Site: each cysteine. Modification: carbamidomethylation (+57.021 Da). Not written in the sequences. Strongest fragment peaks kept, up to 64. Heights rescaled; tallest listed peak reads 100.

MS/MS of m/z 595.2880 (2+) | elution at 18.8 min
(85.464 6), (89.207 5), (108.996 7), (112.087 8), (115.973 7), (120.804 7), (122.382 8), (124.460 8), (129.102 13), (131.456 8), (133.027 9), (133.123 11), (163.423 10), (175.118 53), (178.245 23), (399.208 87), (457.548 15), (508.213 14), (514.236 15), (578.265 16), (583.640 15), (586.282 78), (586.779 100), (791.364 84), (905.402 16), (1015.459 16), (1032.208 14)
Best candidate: QRDYIDSHR
Conf.: 98%
Calculated mass: 1188.5636 Da
Precursor error: -1.8 ppm
Cleavages seen: 4 of 8
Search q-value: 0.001
Organism: Prevotella intermedia
Neutral mass: 1188.561 Da
Residues the ladder does not order: Q1-R2, D3-I5, S7-H8
Identified fragments: 586.779 precursor-NH3^2, 399.208 y3, 791.364 b6, 586.282 precursor-H2O^2, 175.118 y1, 1015.459 b8, 905.402 y7, 514.236 y4, 112.087 immonium R-NH3

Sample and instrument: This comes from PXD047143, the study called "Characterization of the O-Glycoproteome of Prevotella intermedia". Taxonomy: Prevotella intermedia ATCC 25611 = DSM 20706. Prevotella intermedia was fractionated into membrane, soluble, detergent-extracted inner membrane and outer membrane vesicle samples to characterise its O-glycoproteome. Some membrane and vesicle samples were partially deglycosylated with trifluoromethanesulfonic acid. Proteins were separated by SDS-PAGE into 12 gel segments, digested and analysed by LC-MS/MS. Proteins were proteolysed with trypsin. These spectra were measured on Orbitrap Fusion Lumos.